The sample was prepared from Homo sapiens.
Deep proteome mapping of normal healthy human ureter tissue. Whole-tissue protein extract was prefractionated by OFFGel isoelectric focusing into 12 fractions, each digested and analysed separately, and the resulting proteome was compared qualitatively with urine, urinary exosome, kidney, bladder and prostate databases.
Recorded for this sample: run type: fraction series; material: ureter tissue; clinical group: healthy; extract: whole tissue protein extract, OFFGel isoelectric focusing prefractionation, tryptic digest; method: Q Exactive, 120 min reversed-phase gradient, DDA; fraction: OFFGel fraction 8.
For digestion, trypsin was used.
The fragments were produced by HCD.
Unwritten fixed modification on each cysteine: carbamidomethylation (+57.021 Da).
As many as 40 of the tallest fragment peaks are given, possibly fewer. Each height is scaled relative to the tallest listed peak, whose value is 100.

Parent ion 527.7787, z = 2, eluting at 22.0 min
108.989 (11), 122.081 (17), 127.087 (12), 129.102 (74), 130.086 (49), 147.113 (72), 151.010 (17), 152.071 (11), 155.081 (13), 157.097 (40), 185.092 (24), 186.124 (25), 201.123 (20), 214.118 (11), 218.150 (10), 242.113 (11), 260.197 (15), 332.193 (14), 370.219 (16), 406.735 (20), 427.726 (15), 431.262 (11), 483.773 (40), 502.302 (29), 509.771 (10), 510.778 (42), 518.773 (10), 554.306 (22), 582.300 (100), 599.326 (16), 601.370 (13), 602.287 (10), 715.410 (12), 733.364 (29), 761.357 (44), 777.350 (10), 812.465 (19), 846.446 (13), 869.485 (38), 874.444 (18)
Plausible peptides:
1) SPGPNVAVNAK as its M+1 isotope (0.90)
Modified residues: none | Elemental formula: C45H76N14O15 | Cleavages seen: 10 of 10 | Source protein: Basement membrane-specific heparan sulfate proteoglycan core protein (HSPG2, P98160) | Location: 4319-4329 | Species: Homo sapiens | Neutral mass: 1053.543 Da (M+1 peak) | Order taken from the database: none
Peak annotations:
127.087,internal PG-CO
129.102,y1-H2O
130.086,y1-NH3
147.113,y1
155.081,internal PG
157.097,a2
185.092,b2
201.123,y2-NH3
214.118,a3
218.150,y2
242.113,b3
332.193,y3
406.735,y8²⁺
431.262,y4
483.773,y10²⁺
502.302,y5
518.773,precursor-NH3²⁺
601.370,y6
715.410,y7
812.465,y8
869.485,y9